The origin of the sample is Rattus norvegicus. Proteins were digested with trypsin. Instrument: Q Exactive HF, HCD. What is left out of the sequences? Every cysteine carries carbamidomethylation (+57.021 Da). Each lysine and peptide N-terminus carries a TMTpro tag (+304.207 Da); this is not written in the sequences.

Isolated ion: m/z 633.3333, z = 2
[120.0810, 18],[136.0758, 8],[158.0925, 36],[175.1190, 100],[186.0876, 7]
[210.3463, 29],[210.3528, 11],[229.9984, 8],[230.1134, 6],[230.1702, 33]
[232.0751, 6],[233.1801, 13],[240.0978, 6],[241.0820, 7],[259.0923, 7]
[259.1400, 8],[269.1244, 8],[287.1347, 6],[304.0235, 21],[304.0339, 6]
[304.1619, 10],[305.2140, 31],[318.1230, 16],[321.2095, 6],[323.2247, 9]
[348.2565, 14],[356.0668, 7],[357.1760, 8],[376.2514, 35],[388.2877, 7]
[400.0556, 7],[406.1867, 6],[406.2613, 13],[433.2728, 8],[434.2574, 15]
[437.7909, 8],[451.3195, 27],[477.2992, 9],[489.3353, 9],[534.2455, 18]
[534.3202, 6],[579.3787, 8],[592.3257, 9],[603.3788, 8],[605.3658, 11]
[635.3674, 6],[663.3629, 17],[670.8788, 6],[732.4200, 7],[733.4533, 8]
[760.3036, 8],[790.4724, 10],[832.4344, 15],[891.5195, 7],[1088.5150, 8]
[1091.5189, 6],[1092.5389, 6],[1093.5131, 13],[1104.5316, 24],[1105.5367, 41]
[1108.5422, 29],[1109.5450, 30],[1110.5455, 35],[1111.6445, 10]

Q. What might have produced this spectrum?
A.
* ALNEQACR (secure)

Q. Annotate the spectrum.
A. [(175.1190, "y1"), (158.0925, "y1-NH3"), (376.2514, "b1"), (305.2140, "tag ion"), (534.2455, "y4"), (318.1230, "y2-NH3"), (348.2565, "a1"), (489.3353, "b2"), (603.3788, "b3"), (760.3036, "y6-NH3"), (357.1760, "int. LNE"), (732.4200, "b4"), (406.1867, "y3")]
Probably co-isolated: ATGPGQK (2+, m/z 633.89): y1 451.3195, b2 477.2992, b3 534.3202, y2 579.3787, y4 733.4533, y5 790.4724, y6 891.5195